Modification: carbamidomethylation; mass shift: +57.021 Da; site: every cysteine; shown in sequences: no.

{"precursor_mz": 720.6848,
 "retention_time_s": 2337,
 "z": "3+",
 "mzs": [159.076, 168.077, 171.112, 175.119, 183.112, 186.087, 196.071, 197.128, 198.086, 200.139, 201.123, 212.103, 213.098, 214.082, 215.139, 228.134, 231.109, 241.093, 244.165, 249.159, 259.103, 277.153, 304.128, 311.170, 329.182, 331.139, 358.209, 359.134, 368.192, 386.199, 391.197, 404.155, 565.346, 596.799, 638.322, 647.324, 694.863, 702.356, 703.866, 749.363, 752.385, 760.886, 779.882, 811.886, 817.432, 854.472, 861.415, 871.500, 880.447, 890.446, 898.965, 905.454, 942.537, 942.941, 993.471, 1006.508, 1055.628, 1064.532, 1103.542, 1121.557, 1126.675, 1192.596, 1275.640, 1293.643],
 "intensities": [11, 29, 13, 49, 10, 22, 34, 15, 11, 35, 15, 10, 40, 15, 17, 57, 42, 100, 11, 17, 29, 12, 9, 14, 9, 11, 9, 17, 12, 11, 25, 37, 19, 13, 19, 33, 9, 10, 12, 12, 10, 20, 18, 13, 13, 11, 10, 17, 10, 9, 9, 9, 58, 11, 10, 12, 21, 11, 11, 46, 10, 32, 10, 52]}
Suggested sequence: no confident match

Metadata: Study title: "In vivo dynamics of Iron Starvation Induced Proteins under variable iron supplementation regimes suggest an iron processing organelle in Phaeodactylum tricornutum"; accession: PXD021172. The origin of the sample is Phaeodactylum tricornutum. Sample details: material: cells. The digesting enzyme was trypsin. Analysis was carried out on Q Exactive Plus.